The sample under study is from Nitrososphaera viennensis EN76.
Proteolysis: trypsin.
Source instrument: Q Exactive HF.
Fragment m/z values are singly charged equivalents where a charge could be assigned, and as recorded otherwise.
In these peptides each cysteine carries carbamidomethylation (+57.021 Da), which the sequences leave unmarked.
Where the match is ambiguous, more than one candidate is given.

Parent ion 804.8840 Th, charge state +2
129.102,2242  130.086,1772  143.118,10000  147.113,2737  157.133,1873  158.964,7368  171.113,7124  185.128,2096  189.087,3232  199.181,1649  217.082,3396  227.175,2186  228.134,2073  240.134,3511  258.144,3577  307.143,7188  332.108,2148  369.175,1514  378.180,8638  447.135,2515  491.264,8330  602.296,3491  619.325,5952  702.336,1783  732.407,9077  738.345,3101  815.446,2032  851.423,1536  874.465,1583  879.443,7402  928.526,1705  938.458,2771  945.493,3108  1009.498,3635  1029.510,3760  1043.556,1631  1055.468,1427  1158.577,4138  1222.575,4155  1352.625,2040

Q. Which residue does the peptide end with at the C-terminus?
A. K, lysine.

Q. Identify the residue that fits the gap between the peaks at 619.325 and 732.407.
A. The observed gap, 113.082, agrees with the residue mass of leucine or isoleucine (L/I), 113.084.

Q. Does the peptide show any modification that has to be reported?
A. Yes, the peptide carries oxidation on M8.

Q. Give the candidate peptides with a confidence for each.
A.
1. GLSEDDLM(ox)IQLACK (prob. 99%)

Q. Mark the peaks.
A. [(129.10, "y1-H2O+"), (130.09, "y1-NH3+"), (143.12, "a2+"), (147.11, "y1+"), (157.13, "internal LA-CO"), (171.11, "b2+"), (185.13, "internal LA"), (189.09, "internal SE-CO"), (217.08, "internal SE"), (240.13, "b3-H2O+"), (258.14, "b3+"), (307.14, "y2+"), (332.11, "internal SED"), (369.18, "b4-H2O+"), (378.18, "y3+"), (447.14, "internal SEDD"), (491.26, "y4+"), (602.30, "y5-NH3+"), (619.33, "y5+"), (732.41, "y6+"), (815.45, "y7-CH4SO+"), (879.44, "y7+"), (928.53, "y8-CH4SO+"), (1043.56, "y9-CH4SO+"), (1158.58, "y10-CH4SO+"), (1222.58, "y10+")]

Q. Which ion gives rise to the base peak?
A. The peak at m/z 143.118 belongs to a2+, i.e. the first 2 residues (GL), charge 1+, minus CO.

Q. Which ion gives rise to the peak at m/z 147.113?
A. At m/z 147.113: y1+, corresponding to the last residue (K), charge 1+.

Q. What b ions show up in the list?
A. b2 and b3.